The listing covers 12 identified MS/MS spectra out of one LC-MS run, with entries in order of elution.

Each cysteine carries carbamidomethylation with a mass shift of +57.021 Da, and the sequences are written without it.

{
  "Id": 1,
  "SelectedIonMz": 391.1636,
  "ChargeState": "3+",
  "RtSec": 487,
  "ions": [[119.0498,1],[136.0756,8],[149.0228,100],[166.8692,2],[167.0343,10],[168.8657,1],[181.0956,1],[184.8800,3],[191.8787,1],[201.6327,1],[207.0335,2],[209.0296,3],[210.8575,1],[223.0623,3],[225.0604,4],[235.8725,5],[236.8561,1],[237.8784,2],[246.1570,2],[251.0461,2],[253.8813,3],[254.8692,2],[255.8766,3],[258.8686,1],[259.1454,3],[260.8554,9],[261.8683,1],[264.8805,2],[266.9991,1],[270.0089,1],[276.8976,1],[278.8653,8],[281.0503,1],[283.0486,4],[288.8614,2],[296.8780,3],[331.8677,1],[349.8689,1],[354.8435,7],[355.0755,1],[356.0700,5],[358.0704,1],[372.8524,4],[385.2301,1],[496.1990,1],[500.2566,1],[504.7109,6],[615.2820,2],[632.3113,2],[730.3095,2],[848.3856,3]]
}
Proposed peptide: YCTDDDRAR (highly likely)
PTMs: only the fixed ones
Elemental formula: C45H70N16O19S
Backbone bonds with an ion: 6 of 8
Peak labels: imm(Y) (136.0756) | y3^2+ (201.6327) | y2 (246.1570) | y4^2+ (259.1454) | y3-NH3 (385.2301) | y8-NH3^2+ (496.1990) | y4-NH3 (500.2566) | y8^2+ (504.7109) | y5-NH3 (615.2820) | y5 (632.3113) | y6-NH3 (730.3095) | y7 (848.3856)

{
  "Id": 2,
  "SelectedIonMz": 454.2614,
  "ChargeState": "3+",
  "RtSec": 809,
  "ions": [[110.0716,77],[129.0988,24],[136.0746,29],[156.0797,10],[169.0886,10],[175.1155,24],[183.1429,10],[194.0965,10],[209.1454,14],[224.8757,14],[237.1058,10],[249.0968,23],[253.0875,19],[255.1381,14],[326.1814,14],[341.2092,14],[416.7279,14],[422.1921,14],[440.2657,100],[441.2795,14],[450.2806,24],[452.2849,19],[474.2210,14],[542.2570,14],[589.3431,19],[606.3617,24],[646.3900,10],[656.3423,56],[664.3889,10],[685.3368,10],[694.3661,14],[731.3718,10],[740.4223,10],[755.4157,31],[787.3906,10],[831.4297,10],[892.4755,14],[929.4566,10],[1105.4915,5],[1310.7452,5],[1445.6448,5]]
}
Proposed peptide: KVLQHVSEPPAR (highly likely)
PTMs: none
Elemental formula: C60H101N19O17
Backbone bonds with an ion: 5 of 11
From protein: Sperm acrosome associated 9 (SPACA9, A0A5F9C2U3)
Peak labels: imm(H) (110.0716) | y1 (175.1155) | y3-NH3 (326.1814) | y4 (440.2657) | b4-NH3 (452.2849) | b5-NH3 (589.3431) | b5 (606.3617) | y6 (656.3423) | y7 (755.4157) | y8 (892.4755)

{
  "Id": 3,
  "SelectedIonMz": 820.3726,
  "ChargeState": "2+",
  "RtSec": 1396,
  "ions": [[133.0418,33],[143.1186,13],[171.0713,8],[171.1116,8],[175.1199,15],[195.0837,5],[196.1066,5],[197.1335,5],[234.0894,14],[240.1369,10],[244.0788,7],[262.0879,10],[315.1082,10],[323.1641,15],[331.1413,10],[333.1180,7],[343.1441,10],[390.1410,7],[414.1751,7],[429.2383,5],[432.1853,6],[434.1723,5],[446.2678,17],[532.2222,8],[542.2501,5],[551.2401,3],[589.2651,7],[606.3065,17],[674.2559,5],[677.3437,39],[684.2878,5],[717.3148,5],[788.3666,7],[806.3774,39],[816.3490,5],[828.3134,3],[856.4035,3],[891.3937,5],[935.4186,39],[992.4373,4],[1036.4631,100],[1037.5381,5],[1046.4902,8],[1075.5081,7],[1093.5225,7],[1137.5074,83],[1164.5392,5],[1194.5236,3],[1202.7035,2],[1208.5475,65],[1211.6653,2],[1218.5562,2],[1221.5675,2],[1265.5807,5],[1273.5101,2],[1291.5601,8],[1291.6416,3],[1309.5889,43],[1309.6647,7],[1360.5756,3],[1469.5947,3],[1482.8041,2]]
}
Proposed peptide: GLCTATTEEACTVAR (almost certain)
PTMs: only the fixed ones
Elemental formula: C64H110N20O26S2
Backbone bonds with an ion: 11 of 14
From protein: Prostate and testis expressed 1 (PATE1, A0A5F9CYV0)
Peak labels: imm(C(cam)) (133.0418) | a2 (143.1186) | b2 (171.1116) | y1 (175.1199) | internal CTA-H2O (315.1082) | b3 (331.1413) | internal CTA (333.1180) | b4-H2O (414.1751) | y4-NH3 (429.2383) | b4 (432.1853) | y4 (446.2678) | y5-NH3 (589.2651) | y5 (606.3065) | y6 (677.3437) | y7-H2O (788.3666) | y7 (806.3774) | b8-H2O (816.3490) | y8 (935.4186) | y9 (1036.4631) | y10 (1137.5074) | y11 (1208.5475) | y12 (1309.5889)

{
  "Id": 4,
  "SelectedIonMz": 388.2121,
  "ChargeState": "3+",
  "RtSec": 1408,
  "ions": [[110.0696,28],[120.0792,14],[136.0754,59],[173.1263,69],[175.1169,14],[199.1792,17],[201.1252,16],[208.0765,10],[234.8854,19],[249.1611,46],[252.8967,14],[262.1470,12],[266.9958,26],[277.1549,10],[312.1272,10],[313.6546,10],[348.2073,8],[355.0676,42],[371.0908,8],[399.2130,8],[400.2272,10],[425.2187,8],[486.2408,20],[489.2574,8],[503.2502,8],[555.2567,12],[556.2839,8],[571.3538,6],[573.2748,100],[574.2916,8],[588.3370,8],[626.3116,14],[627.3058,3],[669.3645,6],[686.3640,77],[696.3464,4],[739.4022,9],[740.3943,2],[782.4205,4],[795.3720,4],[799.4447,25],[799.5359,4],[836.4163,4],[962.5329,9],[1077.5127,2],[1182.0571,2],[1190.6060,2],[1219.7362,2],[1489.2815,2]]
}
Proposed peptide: SLYLISSHSR (almost certain)
PTMs: none
Elemental formula: C51H83N15O16
Backbone bonds with an ion: 8 of 9
From protein: Tubulin-specific chaperone D (TBCD, G1SH86)
Peak labels: imm(H) (110.0696) | imm(Y) (136.0754) | a2 (173.1263) | y1 (175.1169) | b2 (201.1252) | internal LY-CO (249.1611) | y2 (262.1470) | internal LY (277.1549) | y3 (399.2130) | y7^2+ (400.2272) | internal ISSH (425.2187) | y4 (486.2408) | y5-H2O (555.2567) | y5 (573.2748) | y6 (686.3640) | y7-NH3 (782.4205) | y7 (799.4447)

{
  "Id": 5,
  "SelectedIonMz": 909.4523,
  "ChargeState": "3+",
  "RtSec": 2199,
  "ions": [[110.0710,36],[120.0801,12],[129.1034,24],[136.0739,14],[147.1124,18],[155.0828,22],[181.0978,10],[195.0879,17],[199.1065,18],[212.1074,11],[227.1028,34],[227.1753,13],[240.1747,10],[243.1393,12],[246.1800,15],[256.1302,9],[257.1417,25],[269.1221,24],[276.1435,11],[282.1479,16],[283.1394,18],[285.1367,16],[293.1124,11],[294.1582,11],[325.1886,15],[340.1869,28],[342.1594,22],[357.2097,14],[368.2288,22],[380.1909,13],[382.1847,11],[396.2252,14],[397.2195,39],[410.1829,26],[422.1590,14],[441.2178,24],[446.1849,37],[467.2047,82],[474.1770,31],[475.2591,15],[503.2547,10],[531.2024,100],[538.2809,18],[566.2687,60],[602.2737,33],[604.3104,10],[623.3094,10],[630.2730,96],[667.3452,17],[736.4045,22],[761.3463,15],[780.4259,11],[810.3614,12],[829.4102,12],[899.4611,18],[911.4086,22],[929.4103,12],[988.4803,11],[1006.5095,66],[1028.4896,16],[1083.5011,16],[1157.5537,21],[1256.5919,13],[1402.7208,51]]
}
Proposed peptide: (+42.01)-M(+15.99)FHGVPTTPGLGAPGNKPELYEEVK (highly likely)
PTMs: acetylation on the N-terminus and oxidation on M1
Elemental formula: C123H188N30O38S
Backbone bonds with an ion: 10 of 24
From protein: Vacuolar protein sorting-associated protein 28 homolog (VPS28, G1U9D3)
Peak labels: imm(H) (110.0710) | imm(F) (120.0801) | y1-H2O (129.1034) | imm(Y) (136.0739) | y1 (147.1124) | y2 (246.1800) | internal TPG (256.1302) | internal PGN (269.1221) | internal GAPG (283.1394) | internal HGV (294.1582) | internal PGLG (325.1886) | internal PEL (340.1869) | y3-H2O (357.2097) | internal PGLGA (396.2252) | internal PGNK (397.2195) | b3-CH4SO (410.1829) | internal YEE (422.1590) | a3 (446.1849) | b4-CH4SO (467.2047) | b3 (474.1770) | b4 (531.2024) | b5-CH4SO (566.2687) | a5 (602.2737) | b5 (630.2730) | y6 (780.4259) | b7-H2O (810.3614) | y17^2+ (899.4611) | b8-H2O (911.4086) | b8 (929.4103) | y8-H2O (988.4803) | y8 (1006.5095) | b10 (1083.5011) | y12 (1402.7208)

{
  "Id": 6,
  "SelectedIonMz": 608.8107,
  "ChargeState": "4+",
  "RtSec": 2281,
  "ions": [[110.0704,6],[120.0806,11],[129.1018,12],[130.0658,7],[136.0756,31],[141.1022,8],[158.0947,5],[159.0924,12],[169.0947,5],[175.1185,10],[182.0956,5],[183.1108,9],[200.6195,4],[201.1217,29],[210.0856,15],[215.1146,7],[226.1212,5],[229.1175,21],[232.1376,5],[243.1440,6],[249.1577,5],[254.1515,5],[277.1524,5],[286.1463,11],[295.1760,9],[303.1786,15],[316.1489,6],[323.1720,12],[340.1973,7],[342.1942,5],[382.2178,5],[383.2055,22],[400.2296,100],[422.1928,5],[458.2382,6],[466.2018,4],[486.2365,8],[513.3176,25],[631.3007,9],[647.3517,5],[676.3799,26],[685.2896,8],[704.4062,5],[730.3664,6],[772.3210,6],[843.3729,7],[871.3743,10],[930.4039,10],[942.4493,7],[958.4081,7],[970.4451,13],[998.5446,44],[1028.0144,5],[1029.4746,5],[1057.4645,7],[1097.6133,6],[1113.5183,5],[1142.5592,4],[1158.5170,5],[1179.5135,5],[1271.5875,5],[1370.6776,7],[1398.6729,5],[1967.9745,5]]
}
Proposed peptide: IDISPDNRDSWVSTGLYLPAGR (highly likely)
PTMs: none
Elemental formula: C107H166N30O35
Backbone bonds with an ion: 9 of 21
Peak labels: imm(Y) (136.0756) | y1-NH3 (158.0947) | imm(W) (159.0924) | y1 (175.1185) | y4^2+ (200.6195) | a2 (201.1217) | y2-NH3 (215.1146) | internal PAG (226.1212) | b2 (229.1175) | y2 (232.1376) | y3-NH3 (286.1463) | y3 (303.1786) | internal DIS (316.1489) | y4-H2O (382.2178) | y4-NH3 (383.2055) | y4 (400.2296) | y5 (513.3176) | y6 (676.3799) | internal PDNRDS (685.2896) | b10 (1113.5183) | a12 (1370.6776) | b12 (1398.6729)

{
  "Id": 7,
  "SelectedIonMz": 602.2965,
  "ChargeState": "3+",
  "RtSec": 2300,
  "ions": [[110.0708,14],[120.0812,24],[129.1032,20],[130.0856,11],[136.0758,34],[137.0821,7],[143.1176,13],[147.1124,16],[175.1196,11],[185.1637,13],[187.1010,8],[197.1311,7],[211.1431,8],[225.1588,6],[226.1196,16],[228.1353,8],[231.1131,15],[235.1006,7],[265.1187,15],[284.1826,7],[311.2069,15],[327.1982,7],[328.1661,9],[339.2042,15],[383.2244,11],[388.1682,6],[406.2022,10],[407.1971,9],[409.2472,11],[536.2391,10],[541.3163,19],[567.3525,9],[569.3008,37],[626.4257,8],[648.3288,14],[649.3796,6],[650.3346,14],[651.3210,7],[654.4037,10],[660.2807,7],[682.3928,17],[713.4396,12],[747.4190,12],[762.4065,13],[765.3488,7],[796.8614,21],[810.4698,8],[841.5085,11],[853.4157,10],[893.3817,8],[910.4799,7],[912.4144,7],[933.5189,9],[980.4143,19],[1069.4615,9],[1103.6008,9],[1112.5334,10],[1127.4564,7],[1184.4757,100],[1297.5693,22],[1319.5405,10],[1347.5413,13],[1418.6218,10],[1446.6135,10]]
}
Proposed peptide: VLGFSSEREFEDYVK (highly likely)
PTMs: none
Elemental formula: C82H121N19O27
Backbone bonds with an ion: 4 of 14
Peak labels: imm(F) (120.0812) | y1-H2O (129.1032) | y1-NH3 (130.0856) | imm(Y) (136.0758) | y1 (147.1124) | a2 (185.1637) | y3 (409.2472) | y13^2+ (796.8614) | y14^2+ (853.4157) | y7-NH3 (912.4144)

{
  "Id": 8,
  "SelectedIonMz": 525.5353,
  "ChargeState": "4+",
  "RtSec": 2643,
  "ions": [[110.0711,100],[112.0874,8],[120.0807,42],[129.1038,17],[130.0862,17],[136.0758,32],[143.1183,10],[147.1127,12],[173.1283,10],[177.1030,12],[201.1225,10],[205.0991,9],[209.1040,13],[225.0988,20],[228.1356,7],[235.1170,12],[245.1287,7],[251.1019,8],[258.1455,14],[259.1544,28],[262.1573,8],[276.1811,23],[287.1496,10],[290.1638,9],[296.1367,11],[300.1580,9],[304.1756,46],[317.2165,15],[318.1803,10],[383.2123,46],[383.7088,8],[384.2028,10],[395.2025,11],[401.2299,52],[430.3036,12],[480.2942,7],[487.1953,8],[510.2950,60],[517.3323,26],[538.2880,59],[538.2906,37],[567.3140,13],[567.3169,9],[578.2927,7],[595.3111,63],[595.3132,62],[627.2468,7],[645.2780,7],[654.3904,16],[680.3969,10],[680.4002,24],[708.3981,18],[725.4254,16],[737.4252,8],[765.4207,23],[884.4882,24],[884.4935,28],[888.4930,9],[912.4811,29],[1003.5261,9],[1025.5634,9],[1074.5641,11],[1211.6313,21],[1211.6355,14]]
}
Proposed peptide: RFPHGIGFLADYAHSLGLK (almost certain)
PTMs: none
Elemental formula: C99H147N27O24
Backbone bonds with an ion: 16 of 18
From protein: Alpha-galactosidase (NAGA, A0A5F9D5Z5)
Peak labels: imm(H) (110.0711) | imm(R-NH3) (112.0874) | imm(F) (120.0807) | y1-H2O (129.1038) | y1-NH3 (130.0862) | imm(Y) (136.0758) | y1 (147.1127) | internal SL-CO (173.1283) | internal GF-CO (177.1030) | internal SL (201.1225) | internal GF (205.0991) | internal AH (209.1040) | internal HS (225.0988) | internal GIG (228.1356) | internal PH (235.1170) | internal FP (245.1287) | internal SLG (258.1455) | a2 (276.1811) | b2-NH3 (287.1496) | internal AHS (296.1367) | b2 (304.1756) | y3 (317.2165) | internal IGF (318.1803) | b7^2+ (383.2123) | b3-NH3 (384.2028) | internal HSLG (395.2025) | b3 (401.2299) | y4 (430.3036) | internal DYAH (487.1953) | a4 (510.2950) | y5 (517.3323) | b4 (538.2880) | a5 (567.3140) | b5-NH3 (578.2927) | b5 (595.3111) | y6 (654.3904) | a6 (680.4002) | b6 (708.3981) | y7 (725.4254) | a7 (737.4252) | b7 (765.4207) | a8 (884.4882) | y8 (888.4930) | b8 (912.4811) | y9 (1003.5261) | b9 (1025.5634) | y10 (1074.5641) | b11 (1211.6313)

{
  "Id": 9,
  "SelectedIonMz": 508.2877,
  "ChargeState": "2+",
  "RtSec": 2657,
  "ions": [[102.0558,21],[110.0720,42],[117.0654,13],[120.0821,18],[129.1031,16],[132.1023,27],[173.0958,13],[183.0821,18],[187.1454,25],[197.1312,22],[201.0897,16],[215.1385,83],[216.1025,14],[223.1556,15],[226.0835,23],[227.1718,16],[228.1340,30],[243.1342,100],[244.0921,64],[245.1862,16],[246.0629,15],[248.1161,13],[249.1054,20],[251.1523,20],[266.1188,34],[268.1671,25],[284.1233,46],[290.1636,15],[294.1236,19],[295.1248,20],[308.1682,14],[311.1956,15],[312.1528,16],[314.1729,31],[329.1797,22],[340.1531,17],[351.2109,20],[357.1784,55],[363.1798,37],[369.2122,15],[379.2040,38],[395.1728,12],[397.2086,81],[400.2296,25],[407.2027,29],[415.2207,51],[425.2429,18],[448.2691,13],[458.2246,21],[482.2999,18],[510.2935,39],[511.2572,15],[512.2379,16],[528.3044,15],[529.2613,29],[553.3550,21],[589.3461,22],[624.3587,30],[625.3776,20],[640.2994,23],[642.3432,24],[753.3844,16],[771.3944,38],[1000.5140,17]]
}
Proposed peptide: LEATINELL (almost certain)
PTMs: none
Elemental formula: C45H78N10O16
Backbone bonds with an ion: 7 of 8
From protein: Thioredoxin (TXN, P08628)
Peak labels: imm(E) (102.0558) | y1 (132.1023) | a2 (215.1385) | b2 (243.1342) | y2 (245.1862) | b3 (314.1729) | internal INE (357.1784) | b4-H2O (397.2086) | b4 (415.2207) | internal TINE (458.2246) | b5-H2O (510.2935) | b5 (528.3044) | b6 (642.3432) | b7-H2O (753.3844) | b7 (771.3944)

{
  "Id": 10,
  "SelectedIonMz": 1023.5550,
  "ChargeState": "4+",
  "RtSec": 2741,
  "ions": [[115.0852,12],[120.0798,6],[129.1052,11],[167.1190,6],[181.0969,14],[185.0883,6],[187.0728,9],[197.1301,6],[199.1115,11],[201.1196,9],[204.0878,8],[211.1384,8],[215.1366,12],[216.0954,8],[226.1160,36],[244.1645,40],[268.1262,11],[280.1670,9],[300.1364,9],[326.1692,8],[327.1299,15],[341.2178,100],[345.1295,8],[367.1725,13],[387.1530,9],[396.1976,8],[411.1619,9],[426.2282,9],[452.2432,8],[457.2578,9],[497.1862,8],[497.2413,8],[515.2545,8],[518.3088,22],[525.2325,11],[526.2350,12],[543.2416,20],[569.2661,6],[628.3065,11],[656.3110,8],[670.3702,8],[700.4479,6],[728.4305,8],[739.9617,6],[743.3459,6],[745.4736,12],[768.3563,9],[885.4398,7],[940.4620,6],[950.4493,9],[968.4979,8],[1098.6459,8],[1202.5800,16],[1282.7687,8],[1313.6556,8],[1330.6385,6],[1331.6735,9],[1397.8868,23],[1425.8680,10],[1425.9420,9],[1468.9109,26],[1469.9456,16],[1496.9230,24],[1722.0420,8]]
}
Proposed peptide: ITFRPLKLELTIAPQPTTGGELSPTVQDTTSQSLEPPK (highly likely)
PTMs: none
Elemental formula: C182H300N46O60
Backbone bonds with an ion: 12 of 37
From protein: Leucine rich repeat containing 37A (G1SKG6)
Peak labels: imm(F) (120.0798) | b2-H2O (197.1301) | b2 (215.1366) | internal TGG (216.0954) | y2 (244.1645) | y3 (341.2178) | internal PTVQ (426.2282) | y4-H2O (452.2432) | b4 (518.3088) | y6 (670.3702) | a6 (700.4479) | b6 (728.4305) | b13-H2O^2+ (739.9617) | y9-H2O (968.4979) | b9 (1098.6459) | y11 (1202.5800) | y12 (1330.6385) | b12 (1425.8680) | a13 (1468.9109) | b13 (1496.9230) | b15 (1722.0420)

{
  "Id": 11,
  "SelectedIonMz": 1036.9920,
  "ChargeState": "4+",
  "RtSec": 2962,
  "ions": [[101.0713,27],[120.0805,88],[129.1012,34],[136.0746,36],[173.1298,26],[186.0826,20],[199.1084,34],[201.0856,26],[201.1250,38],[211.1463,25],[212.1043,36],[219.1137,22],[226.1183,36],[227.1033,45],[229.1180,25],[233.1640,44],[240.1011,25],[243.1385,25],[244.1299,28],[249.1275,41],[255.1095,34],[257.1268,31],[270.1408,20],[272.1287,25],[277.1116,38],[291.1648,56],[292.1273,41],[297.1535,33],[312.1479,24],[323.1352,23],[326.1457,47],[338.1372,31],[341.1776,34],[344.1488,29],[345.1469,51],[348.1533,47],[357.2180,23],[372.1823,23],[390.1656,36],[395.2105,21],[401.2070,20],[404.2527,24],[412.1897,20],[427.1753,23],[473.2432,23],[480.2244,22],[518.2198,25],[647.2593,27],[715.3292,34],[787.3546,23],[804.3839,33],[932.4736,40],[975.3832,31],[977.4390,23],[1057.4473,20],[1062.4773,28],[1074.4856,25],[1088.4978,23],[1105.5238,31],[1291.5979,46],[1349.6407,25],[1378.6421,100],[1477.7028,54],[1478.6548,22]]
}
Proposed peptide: AANSLEAFIFETQDKLDQPEYQEVSTEEQREDISGK (highly likely)
PTMs: none
Elemental formula: C178H274N46O68
Backbone bonds with an ion: 10 of 35
From protein: Hypoxia up-regulated protein 1 (HYOU1, G1SLD5)
Peak labels: imm(Q) (101.0713) | imm(F) (120.0805) | y1-H2O (129.1012) | imm(Y) (136.0746) | b3-NH3 (240.1011) | b3 (257.1268) | y3 (291.1648) | b4-H2O (326.1457) | b4 (344.1488) | internal EAF (348.1533) | internal PEY (390.1656) | y4 (404.2527) | internal QPEY (518.2198) | internal PEYQE (647.2593) | b8-NH3 (787.3546) | b8 (804.3839) | y8 (932.4736) | y18^2+ (1062.4773) | y11 (1291.5979) | y12 (1378.6421) | y13 (1477.7028)

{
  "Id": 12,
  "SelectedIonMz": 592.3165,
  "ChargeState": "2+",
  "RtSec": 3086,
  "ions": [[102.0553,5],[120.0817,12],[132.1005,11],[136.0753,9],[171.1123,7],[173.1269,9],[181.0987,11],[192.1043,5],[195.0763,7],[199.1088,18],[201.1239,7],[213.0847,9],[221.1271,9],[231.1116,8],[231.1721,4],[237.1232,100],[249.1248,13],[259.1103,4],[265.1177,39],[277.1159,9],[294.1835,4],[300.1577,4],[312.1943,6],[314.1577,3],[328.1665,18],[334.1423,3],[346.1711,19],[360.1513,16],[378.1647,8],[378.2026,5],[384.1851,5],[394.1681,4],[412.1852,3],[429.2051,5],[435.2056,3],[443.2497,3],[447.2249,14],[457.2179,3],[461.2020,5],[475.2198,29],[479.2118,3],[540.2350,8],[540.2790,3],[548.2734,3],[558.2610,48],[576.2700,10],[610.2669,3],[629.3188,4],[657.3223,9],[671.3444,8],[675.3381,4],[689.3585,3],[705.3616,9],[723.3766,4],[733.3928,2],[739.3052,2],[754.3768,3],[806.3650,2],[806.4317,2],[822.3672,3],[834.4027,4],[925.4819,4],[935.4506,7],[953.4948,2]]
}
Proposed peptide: TYLPTFETVI (almost certain)
PTMs: none
Elemental formula: C57H86N10O17
Backbone bonds with an ion: 5 of 9
From protein: Ectonucleotide pyrophosphatase/phosphodiesterase family member 3 (ENPP3, G1T7E8)
Peak labels: imm(E) (102.0553) | imm(F) (120.0817) | y1 (132.1005) | imm(Y) (136.0753) | y2 (231.1721) | a2 (237.1232) | b2 (265.1177) | internal LPT-H2O (294.1835) | internal LPT (312.1943) | internal TFE (378.1647) | b3 (378.2026) | y4-H2O (443.2497) | internal PTFE (475.2198) | internal TFET (479.2118) | internal PTFET (576.2700) | internal PTFETV (675.3381) | b6-H2O (705.3616) | b6 (723.3766) | y7 (806.4317) | b7-H2O (834.4027) | b8-H2O (935.4506)

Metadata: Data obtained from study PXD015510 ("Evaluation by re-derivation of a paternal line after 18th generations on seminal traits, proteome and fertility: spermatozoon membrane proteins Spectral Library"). The sample was sourced from Oryctolagus cuniculus cuniculus. The study asks whether 18 generations of selection for daily growth in a paternal rabbit line changed seminal traits, seminal plasma and sperm proteome, and fertility, comparing two groups re-derived from vitrified embryos. This dataset is the spectral library for spermatozoon membrane proteins, built from a pool of all membrane samples. Conditions of this sample: strain: paternal line R; material: spermatozoa. The peptides result from digestion with trypsin. The mass spectrometer used for acquisition was TripleTOF 5600.